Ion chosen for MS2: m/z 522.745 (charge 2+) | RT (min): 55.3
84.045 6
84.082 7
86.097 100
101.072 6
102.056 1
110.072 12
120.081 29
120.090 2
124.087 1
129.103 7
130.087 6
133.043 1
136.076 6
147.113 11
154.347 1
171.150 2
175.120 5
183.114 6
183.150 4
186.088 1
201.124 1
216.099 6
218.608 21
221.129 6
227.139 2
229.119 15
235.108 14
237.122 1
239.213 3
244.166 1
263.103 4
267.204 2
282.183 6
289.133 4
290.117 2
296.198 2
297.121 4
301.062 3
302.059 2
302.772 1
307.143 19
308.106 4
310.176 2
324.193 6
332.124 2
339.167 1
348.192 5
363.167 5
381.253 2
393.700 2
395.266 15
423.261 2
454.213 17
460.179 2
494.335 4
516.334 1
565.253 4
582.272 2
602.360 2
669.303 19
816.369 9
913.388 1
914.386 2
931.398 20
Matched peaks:
mz,ion
147.113,y(1)
307.143,y(2)
454.213,y(3)
582.272,y(4)
669.303,y(5)
816.369,y(6)
931.398,y(7)
229.119,b(2)
129.103,y(1)-18
130.087,y(1)-17
289.133,y(2)-18
290.117,y(2)-17
913.388,y(7)-18
201.124,a(2)
348.192,a(3)
216.099,int. SQ
235.108,int. FS
263.103,int. DF
308.106,int. FC(+57.02)
363.167,int. FSQ
84.045,Imm-Q-17
84.082,Imm-K-17
86.097,Imm-L/I
101.072,Imm-Q
120.081,Imm-F
133.043,Imm-C(cam)
First choice: LDFSQFC(+57.02)K [high, 99%]
Chemical formula: C47H69N11O14S
Calculated monoisotopic mass: 1043.4746 Da
Explained intensity: 69%
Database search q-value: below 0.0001
Taxon: Drosophila melanogaster
Measured neutral mass: 1043.475 Da

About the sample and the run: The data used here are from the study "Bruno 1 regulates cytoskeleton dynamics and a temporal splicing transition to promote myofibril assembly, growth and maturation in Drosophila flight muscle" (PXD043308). Species sampled: Drosophila melanogaster. The sample: material: flight muscle. Proteins were digested with trypsin. Fragmentation was carried out by HCD, with Q Exactive HF as the instrument.